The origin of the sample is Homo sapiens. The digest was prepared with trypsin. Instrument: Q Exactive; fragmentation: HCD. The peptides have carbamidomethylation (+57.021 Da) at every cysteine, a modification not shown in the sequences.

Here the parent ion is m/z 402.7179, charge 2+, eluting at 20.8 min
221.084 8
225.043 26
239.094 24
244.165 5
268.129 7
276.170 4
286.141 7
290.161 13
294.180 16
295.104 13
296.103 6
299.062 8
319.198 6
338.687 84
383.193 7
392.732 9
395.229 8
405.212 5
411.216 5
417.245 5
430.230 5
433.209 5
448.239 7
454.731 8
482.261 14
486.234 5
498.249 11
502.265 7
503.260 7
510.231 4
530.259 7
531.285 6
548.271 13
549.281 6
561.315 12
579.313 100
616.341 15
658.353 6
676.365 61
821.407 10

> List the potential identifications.
GAPPSTFK
Reliability: very strong, 99%

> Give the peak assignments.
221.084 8 none
225.043 26 none
239.094 24 none
244.165 5 none
268.129 7 PST-18 internal
276.170 4 y2-18
286.141 7 PST internal
290.161 13 y5(2+)
294.180 16 y2
295.104 13 none
296.103 6 none
299.062 8 none
319.198 6 none
338.687 84 y6(2+)
383.193 7 PPST internal
392.732 9 none
395.229 8 y3
405.212 5 none
411.216 5 none
417.245 5 none
430.230 5 none
433.209 5 PSTF internal
448.239 7 none
454.731 8 none
482.261 14 y4
486.234 5 none
498.249 11 none
502.265 7 none
503.260 7 none
510.231 4 none
530.259 7 PPSTF internal
531.285 6 none
548.271 13 none
549.281 6 none
561.315 12 none
579.313 100 y5
616.341 15 none
658.353 6 y6-18
676.365 61 y6
821.407 10 none